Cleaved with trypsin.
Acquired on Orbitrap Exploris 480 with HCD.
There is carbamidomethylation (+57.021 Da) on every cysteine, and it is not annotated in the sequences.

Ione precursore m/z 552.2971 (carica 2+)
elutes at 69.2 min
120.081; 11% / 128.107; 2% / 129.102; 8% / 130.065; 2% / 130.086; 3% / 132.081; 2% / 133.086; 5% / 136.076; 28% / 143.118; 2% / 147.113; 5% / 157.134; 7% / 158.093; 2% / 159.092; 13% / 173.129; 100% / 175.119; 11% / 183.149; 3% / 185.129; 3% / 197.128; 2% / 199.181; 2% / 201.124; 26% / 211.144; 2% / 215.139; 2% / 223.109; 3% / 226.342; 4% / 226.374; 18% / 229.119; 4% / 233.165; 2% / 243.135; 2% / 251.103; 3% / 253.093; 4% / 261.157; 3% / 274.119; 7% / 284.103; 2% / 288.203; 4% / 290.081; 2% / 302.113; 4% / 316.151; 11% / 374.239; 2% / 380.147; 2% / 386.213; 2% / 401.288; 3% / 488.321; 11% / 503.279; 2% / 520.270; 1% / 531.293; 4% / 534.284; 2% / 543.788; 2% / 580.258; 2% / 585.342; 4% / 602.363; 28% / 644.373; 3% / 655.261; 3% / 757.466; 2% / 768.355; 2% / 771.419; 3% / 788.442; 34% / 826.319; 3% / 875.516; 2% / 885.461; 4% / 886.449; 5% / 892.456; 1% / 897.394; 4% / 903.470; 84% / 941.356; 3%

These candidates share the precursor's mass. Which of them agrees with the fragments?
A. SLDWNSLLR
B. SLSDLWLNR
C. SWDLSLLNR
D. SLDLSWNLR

SLDWNSLLR (A). Series b and y, matched ions: 9 for A, 3 for B, 3 for C and 6 for D.

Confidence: 0.99
Labelled peaks: y1-NH3 158.093; immonium W 159.092; a2 173.129; y1 175.119; b2 201.124; LD internal 229.119; DW-CO internal 274.119; y2 288.203; DW internal 302.113; b3 316.151; y6-NH3^2 386.213; y3 401.288; y4 488.321; p-NH3^2 543.788; y5-NH3 585.342; y5 602.363; y6-NH3 771.419; y6 788.442; y7-H2O 885.461; y7-NH3 886.449; y7 903.470